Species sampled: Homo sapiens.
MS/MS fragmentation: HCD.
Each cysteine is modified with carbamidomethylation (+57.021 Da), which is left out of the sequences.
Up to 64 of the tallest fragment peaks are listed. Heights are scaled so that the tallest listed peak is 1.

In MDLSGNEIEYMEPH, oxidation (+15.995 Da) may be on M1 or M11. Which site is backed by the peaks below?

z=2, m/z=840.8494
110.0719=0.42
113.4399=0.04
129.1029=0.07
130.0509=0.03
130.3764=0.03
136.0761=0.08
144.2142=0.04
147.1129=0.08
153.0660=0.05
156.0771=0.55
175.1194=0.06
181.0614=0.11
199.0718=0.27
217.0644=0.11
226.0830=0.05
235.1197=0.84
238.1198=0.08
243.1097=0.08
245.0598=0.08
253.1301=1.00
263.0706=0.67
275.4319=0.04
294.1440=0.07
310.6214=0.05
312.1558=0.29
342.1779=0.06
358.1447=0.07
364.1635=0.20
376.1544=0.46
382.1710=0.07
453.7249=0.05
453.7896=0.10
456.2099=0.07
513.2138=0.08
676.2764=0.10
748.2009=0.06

The position is M1, as in M[Oxidation]DLSGNEIEYMEPH. It is M1, and not M11, that fits b2 at 263.0706, b3 at 376.1544 and y5 at 676.2764.

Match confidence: confident
Fragment assignments: {"110.0719": "immonium H", "136.0761": "immonium Y", "156.0771": "y1", "199.0718": "b2-64", "235.1197": "y2-18", "245.0598": "b2-18", "253.1301": "y2", "263.0706": "b2", "312.1558": "b3-64", "358.1447": "b3-18", "364.1635": "y3-18", "376.1544": "b3", "382.1710": "y3", "456.2099": "b5-64", "513.2138": "y4", "676.2764": "y5"}